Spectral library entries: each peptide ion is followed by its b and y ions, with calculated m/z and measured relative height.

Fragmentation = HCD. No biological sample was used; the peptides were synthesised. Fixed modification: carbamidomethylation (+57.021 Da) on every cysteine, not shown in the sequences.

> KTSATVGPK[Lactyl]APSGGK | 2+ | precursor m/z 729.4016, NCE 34
147.113 19 y(1)
204.134 9 y(2)
230.150 8 b(2)
261.156 13 y(3)
348.188 12 y(4)
388.219 8 b(4)
445.241 100 y(5)
471.766 12 b(9)²⁺
516.278 23 y(6)
588.335 14 b(6)
813.446 39 y(8)
870.468 82 y(9)
942.525 71 b(9)
969.536 23 y(10)
1013.563 20 b(10)
1070.584 23 y(11)
1141.621 10 y(12)
1228.653 30 y(13)
1329.701 17 y(14)

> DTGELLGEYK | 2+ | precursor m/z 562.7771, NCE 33
147.113 29 y(1)
217.082 35 b(2)
274.103 5 b(3)
310.176 56 y(2)
403.146 16 b(4)
439.219 5 y(3)
496.240 70 y(4)
516.230 7 b(5)
609.324 62 y(5)
722.408 64 y(6)
851.451 16 y(7)
908.472 100 y(8)

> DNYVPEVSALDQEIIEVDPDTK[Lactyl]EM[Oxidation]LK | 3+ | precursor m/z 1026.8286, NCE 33
147.113 2 y(1)
230.077 100 b(2)
260.197 2 y(2)
393.140 77 b(3)
407.232 7 y(3)
419.223 1 y(6)²⁺
492.209 11 b(4)
525.263 9 y(8)²⁺
536.275 7 y(4)
582.776 2 y(9)²⁺
718.304 1 b(6)
736.391 4 y(5)
817.373 2 b(7)
837.439 9 y(6)
904.405 1 b(8)
952.466 5 y(7)
1049.518 46 y(8)
1164.545 22 y(9)
1263.614 10 y(10)
1392.656 10 y(11)
1460.654 2 b(13)
1505.740 8 y(12)
1618.824 3 y(13)
1747.867 1 y(14)

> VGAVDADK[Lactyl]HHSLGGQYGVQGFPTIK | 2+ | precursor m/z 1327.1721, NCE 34
147.113 8 y(1)
157.097 8 b(2)
228.134 13 b(3)
260.197 25 y(2)
361.245 12 y(3)
458.297 100 y(4)
605.366 10 y(5)
628.294 8 b(7)
662.387 21 y(6)
790.446 10 y(7)
854.408 8 b(16)²⁺
882.919 10 b(17)²⁺
932.453 16 b(18)²⁺
946.536 9 y(9)
965.469 22 b(9)
996.482 6 b(19)²⁺
1102.528 33 b(10)
1189.560 16 b(11)
1302.644 11 b(12)
1351.700 17 y(13)
1359.665 9 b(13)
1416.687 8 b(14)
1464.785 8 y(14)
1544.745 9 b(15)
1551.817 13 y(15)
1688.875 17 y(16)

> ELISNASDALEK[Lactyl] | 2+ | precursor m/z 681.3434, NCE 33
243.134 65 b(2)
348.177 18 y(2)
356.218 5 b(3)
443.250 1 b(4)
460.222 1 y(8)²⁺
461.261 14 y(3)
532.298 19 y(4)
628.330 1 b(6)
647.325 11 y(5)
734.357 32 y(6)
805.394 27 y(7)
901.426 3 b(9)
919.437 30 y(8)
1006.469 100 y(9)
1119.553 37 y(10)

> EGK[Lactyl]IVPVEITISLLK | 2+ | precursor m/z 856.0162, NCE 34
147.113 17 y(1)
260.197 8 y(2)
387.187 100 b(3)
460.313 17 y(4)
500.271 8 b(4)
573.397 7 y(5)
1112.693 79 y(10)
1211.761 17 y(11)
1324.845 12 y(12)

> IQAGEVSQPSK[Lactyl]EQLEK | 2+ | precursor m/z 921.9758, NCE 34
147.113 6 y(1)
242.150 51 b(2)
276.155 5 y(2)
313.187 14 b(3)
370.208 5 b(4)
389.239 6 y(3)
499.251 7 b(5)
515.774 1 y(8)²⁺
517.298 13 y(4)
598.320 3 b(6)
646.341 14 y(5)
685.352 2 b(7)
737.375 3 y(12)²⁺
846.457 8 y(6)
933.489 6 y(7)
1030.542 100 y(8)
1158.600 5 y(9)
1245.632 38 y(10)
1344.701 16 y(11)
1473.743 3 y(12)
1530.765 12 y(13)
1601.802 16 y(14)

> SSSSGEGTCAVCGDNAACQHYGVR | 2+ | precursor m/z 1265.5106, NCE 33
175.119 14 y(1)
331.209 59 y(3)
494.272 49 y(4)
631.331 38 y(5)
759.390 15 y(6)
919.420 45 y(7)
990.457 40 y(8)
1175.537 49 y(10)
1347.586 62 y(12)
1507.616 100 y(13)
1606.685 25 y(14)
1677.722 31 y(15)